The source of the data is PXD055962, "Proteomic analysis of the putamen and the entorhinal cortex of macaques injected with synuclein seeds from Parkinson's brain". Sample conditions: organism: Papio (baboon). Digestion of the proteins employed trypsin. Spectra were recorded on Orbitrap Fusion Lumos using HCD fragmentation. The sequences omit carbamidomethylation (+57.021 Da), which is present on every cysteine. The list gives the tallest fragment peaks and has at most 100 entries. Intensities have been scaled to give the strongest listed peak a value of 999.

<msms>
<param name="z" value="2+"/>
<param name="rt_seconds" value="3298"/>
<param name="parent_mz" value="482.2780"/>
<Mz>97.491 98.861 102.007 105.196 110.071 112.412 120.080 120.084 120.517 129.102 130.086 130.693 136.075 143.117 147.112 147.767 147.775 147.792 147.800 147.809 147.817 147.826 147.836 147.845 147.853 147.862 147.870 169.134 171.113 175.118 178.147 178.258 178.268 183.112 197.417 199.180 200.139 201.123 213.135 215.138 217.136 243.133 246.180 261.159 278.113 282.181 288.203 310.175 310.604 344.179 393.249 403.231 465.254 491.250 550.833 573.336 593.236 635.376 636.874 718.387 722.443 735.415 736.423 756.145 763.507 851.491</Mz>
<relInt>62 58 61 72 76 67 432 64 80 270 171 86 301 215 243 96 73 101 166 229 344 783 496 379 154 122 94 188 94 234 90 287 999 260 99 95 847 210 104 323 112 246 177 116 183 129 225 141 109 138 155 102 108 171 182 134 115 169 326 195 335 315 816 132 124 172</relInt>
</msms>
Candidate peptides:
1) NLTELFVK: firm, 98%
Mods: none; Elemental formula: C45H74N10O13; Calculated mass: 962.5437 Da; Mass error: -2.3 ppm; Matched intensity: 25%; Backbone bonds with an ion: 5 of 7; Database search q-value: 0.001; Source protein: CCA tRNA nucleotidyltransferase 1, mitochondrial (TRNT1, A0A096N3W8); Residues the ladder does not order: N1-L2, E4-L5
Fragment assignments:
immonium F	120.080
y1-H2O	129.102
y1-NH3	130.086
y1	147.112
a2	200.139
y2	246.180
LTE internal	344.179
y3	393.249
TELF internal	491.250
y5	635.376
y6	736.423